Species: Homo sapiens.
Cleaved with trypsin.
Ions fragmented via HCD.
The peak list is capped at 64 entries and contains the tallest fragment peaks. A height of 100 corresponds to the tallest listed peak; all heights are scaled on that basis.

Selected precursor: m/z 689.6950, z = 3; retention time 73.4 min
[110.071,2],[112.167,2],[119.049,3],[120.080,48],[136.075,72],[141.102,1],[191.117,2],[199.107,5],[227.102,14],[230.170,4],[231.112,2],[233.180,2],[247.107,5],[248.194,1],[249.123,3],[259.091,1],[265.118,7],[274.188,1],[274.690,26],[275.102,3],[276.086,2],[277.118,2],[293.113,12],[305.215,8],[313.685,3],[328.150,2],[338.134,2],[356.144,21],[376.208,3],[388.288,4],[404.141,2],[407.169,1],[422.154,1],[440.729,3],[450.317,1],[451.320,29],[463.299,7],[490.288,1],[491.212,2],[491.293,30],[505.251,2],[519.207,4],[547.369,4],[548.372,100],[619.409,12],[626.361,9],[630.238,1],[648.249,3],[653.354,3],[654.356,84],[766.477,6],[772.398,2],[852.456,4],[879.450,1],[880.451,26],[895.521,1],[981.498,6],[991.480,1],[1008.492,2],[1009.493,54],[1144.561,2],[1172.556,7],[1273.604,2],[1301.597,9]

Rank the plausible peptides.
(+304.21)-WYPEEYEFAPK(+304.21)
Match confidence: firm

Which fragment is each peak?
548.372  y2
654.356  b2
136.075  imm Y
1009.493  b5
120.080  imm F
491.293  b1
451.320  y1
274.690  y2++
880.451  b4
356.144  PEE internal
227.102  PE internal
293.113  EY internal
619.409  y3
1301.597  b7
626.361  a2
305.215  cleaved tag
463.299  a1
265.118  EY-CO internal
1172.556  b6
766.477  y4
981.498  a5
199.107  PE-CO internal
852.456  a4
519.207  YPEE internal
648.249  PEEYE internal
275.102  EY-H2O internal
249.123  EF-CO internal
338.134  PEE-H2O internal
1144.561  a6
277.118  EF internal
1273.604  a7
259.091  EE internal
991.480  b5-H2O
422.154  EEY internal
895.521  y5

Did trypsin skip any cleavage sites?
No site was missed.

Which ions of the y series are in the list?
y1, y2, y3, y4 and y5.